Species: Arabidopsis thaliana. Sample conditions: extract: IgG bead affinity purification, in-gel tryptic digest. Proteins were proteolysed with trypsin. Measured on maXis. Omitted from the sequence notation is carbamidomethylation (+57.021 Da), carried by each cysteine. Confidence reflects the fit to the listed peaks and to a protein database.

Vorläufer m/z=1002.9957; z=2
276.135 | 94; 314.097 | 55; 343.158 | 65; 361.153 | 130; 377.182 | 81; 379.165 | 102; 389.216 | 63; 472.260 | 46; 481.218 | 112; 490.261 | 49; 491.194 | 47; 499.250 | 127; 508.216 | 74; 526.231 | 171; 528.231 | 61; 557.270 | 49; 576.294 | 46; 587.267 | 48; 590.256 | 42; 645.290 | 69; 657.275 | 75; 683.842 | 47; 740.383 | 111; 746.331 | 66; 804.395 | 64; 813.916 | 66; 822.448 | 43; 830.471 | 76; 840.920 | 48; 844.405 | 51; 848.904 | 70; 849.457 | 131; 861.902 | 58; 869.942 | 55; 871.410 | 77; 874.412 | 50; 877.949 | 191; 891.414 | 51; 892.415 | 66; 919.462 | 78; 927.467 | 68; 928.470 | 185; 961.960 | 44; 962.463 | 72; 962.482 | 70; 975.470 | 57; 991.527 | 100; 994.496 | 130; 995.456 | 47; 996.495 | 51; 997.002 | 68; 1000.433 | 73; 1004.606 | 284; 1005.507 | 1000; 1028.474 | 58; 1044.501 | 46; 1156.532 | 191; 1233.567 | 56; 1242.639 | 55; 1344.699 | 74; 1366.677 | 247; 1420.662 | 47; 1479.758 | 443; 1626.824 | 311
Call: GVENVYTQHQPLLFQTM (0.99)
PTMs: none; Molecular formula: C90H137N23O27S; Calculated mass: 2003.9775 Da; Precursor mass error: -0.3 ppm; Cleavages seen: 10 of 16; From protein: Vacuolar protein sorting-associated protein 45 homolog (VPS45, O49048); Residues: 466-482; Protein's organism: Arabidopsis thaliana; Measured neutral mass: 2003.977 Da; Peptide ends: one end was not made by the enzyme; Order taken from the database: G1-V5, Y6-T7, P11-L12
Fragment assignments:
* 276.135 = int FQ
* 343.158 = int VEN
* 361.153 = y3-H2O
* 377.182 = int NVY
* 379.165 = y3
* 389.216 = int LFQ
* 499.250 = b5
* 508.216 = y4-H2O
* 526.231 = y4
* 645.290 = b6-NH3
* 683.842 = b12(2+)
* 740.383 = b13(2+)
* 746.331 = b7-NH3
* 813.916 = b14(2+)
* 849.457 = y7
* 877.949 = b15(2+)
* 891.414 = b8
* 919.462 = b16-H2O(2+)
* 928.470 = b16(2+)
* 994.496 = parent-NH3(2+)
* 1028.474 = b9
* 1156.532 = b10
* 1242.639 = y10
* 1366.677 = b12
* 1479.758 = b13
* 1626.824 = b14